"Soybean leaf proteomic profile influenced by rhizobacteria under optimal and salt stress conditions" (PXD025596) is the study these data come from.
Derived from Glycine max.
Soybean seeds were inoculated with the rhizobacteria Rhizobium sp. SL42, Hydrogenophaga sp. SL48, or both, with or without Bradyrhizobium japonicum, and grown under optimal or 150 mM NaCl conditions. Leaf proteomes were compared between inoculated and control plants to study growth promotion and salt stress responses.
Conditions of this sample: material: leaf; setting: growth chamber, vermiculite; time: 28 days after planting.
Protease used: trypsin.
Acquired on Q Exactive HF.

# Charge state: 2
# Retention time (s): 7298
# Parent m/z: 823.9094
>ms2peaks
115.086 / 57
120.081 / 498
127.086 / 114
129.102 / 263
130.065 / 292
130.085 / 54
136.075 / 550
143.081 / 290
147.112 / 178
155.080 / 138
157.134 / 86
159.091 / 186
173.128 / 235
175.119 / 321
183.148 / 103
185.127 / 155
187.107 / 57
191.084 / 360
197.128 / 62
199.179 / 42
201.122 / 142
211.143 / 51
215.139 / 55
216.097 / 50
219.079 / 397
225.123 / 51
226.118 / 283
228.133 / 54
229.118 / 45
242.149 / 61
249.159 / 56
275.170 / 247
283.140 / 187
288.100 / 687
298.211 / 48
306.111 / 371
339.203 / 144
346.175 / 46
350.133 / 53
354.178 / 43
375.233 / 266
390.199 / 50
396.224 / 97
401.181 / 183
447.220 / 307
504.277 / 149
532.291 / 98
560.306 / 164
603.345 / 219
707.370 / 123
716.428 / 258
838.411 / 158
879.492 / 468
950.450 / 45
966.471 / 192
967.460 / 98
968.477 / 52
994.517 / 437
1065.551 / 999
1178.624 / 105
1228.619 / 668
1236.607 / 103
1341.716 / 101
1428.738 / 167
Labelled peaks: {"y1": 175.12, "y3": 375.23, "y4": 504.28, "y5": 603.35, "y6": 716.43, "y7": 879.49, "y8": 994.52, "y9": 1065.55, "y10": 1228.62, "y12": 1428.74, "b2": 219.08, "b3": 306.11, "b3-H2O": 288.10, "b4-H2O": 401.18, "a2": 191.08, "SL-CO internal": 173.13, "SL internal": 201.12, "VE internal": 229.12, "YAD internal": 350.13, "Y immonium": 136.08}
Assignment: SMSLYADYIVESLR [99%]
Modifications: none; Chemical formula: C73H115N17O24S; Precursor error: +1.3 ppm; Backbone bonds with an ion: 11 of 13; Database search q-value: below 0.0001; Observed mass: 1645.804 Da